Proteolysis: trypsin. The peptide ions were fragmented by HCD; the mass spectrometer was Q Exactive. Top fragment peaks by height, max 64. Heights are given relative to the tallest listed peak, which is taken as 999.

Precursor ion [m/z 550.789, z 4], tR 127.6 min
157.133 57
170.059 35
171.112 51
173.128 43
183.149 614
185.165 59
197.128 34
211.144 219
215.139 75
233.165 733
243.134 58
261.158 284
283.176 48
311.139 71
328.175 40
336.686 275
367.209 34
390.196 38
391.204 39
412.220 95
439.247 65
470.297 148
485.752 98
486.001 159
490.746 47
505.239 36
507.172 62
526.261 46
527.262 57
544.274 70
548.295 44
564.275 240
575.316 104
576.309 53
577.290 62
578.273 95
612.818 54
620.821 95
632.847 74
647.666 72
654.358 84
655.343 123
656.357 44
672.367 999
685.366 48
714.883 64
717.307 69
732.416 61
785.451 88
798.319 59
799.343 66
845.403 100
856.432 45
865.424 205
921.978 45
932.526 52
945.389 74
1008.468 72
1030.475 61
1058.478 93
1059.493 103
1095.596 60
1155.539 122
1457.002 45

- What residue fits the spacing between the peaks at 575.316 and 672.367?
  They sit 97.051 apart, and that matches proline (P) (residue mass 97.053).

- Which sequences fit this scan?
  LFPIFDEDKYFIPGKENK
Chance of being right: 99%

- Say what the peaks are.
  183.149 int. PI-CO, 211.144 int. PI, 233.165 a2, 261.158 b2, 283.176 int. PGK, 311.139 int. YF, 328.175 y6-NH3++, 336.686 y6++, 390.196 y3, 412.220 int. PGKE, 485.752 y16++++, 486.001 y16++++ M+1, 507.172 int. FDED, 526.261 int. PGKEN, 544.274 b9-H2O++, 548.295 y9++, 575.316 y5, 577.290 y14+++, 654.358 y6-H2O, 655.343 y6-NH3, 672.367 y6, 717.307 int. PIFDED, 785.451 y7, 856.432 y14-H2O++, 865.424 y14++, 921.978 y15++, 932.526 y8, 1095.596 y9